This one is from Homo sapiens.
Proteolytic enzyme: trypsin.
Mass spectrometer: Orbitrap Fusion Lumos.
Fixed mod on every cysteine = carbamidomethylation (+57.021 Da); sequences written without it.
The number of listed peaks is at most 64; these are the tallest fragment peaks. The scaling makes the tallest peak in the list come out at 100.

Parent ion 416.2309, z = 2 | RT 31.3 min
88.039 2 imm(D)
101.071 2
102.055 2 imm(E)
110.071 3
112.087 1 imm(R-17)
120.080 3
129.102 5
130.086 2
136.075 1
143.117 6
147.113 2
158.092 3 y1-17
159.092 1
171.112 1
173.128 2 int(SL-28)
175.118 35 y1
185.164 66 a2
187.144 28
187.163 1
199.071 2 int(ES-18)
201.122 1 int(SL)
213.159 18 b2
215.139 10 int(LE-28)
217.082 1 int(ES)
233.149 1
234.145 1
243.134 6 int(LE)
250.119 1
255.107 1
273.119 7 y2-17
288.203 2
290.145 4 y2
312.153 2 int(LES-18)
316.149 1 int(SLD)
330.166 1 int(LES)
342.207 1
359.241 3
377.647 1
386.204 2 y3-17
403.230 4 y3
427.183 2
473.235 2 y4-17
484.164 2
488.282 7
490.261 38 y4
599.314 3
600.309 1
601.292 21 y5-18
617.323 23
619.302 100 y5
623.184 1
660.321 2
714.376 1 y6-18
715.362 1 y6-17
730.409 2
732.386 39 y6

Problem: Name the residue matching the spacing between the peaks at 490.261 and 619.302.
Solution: Peak-to-peak difference 129.041; matches glutamate (E), residue mass 129.043.

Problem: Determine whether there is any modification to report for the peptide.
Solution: No, none.

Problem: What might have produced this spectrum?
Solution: VLESLDR 0.99

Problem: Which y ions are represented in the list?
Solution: y1, y2, y3, y4, y5 and y6.